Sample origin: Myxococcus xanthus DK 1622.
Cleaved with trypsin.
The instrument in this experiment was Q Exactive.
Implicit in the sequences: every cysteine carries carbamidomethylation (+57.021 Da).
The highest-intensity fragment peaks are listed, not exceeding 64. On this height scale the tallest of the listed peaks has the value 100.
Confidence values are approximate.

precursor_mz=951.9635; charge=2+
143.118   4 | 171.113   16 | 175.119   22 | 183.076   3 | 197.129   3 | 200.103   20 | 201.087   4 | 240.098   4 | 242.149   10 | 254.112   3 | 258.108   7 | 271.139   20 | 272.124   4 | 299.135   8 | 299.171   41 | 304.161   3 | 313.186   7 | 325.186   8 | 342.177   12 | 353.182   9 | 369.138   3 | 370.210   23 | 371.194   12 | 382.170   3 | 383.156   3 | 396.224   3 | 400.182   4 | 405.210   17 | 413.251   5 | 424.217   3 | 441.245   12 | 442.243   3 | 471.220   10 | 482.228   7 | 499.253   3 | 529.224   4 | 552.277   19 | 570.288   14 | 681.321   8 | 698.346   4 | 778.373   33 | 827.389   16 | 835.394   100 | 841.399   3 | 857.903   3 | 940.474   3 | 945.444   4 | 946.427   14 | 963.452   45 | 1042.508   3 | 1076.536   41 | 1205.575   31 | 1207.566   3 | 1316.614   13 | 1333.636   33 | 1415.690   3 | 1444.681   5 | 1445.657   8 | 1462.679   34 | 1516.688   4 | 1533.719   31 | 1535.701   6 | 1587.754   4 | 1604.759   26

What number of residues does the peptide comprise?
It contains 17 residues.

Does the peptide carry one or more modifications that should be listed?
No.

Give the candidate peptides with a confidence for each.
VAQAAEQELQGPEFTER - confident

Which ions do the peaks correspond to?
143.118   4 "a2" | 171.113   16 "b2" | 175.119   22 "y1" | 183.076   3 "internal AE-H2O" | 197.129   3 "none" | 200.103   20 "internal AQ" | 201.087   4 "internal AE" | 240.098   4 "internal EQ-H2O" | 242.149   10 "internal LQ" | 254.112   3 "internal AAE-H2O" | 258.108   7 "internal EQ" | 271.139   20 "internal AQA" | 272.124   4 "internal AAE" | 299.135   8 "none" | 299.171   41 "b3" | 304.161   3 "y2" | 313.186   7 "none" | 325.186   8 "none" | 342.177   12 "internal AQAA" | 353.182   9 "b4-NH3" | 369.138   3 "none" | 370.210   23 "b4" | 371.194   12 "internal QEL" | 382.170   3 "none" | 383.156   3 "none" | 396.224   3 "internal LQGP" | 400.182   4 "internal QAAE" | 405.210   17 "y3" | 413.251   5 "a5" | 424.217   3 "b5-NH3" | 441.245   12 "b5" | 442.243   3 "none" | 471.220   10 "none" | 482.228   7 "y8 2+" | 499.253   3 "internal QELQ" | 529.224   4 "none" | 552.277   19 "y4" | 570.288   14 "b6" | 681.321   8 "y5" | 698.346   4 "b7" | 778.373   33 "y6" | 827.389   16 "b8" | 835.394   100 "y7" | 841.399   3 "none" | 857.903   3 "y15-H2O 2+" | 940.474   3 "b9" | 945.444   4 "y8-H2O" | 946.427   14 "y8-NH3" | 963.452   45 "y8" | 1042.508   3 "none" | 1076.536   41 "y9" | 1205.575   31 "y10" | 1207.566   3 "none" | 1316.614   13 "y11-NH3" | 1333.636   33 "y11" | 1415.690   3 "none" | 1444.681   5 "y12-H2O" | 1445.657   8 "y12-NH3" | 1462.679   34 "y12" | 1516.688   4 "y13-NH3" | 1533.719   31 "y13" | 1535.701   6 "none" | 1587.754   4 "none" | 1604.759   26 "y14"

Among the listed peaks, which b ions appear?
b2, b3, b4, b5, b6, b7, b8 and b9.

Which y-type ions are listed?
y1, y2, y3, y4, y5, y6, y7, y8, y9, y10, y11, y12, y13 and y14.

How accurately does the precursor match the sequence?
That is an error of +0.3 ppm, since the calculated m/z is 951.9632.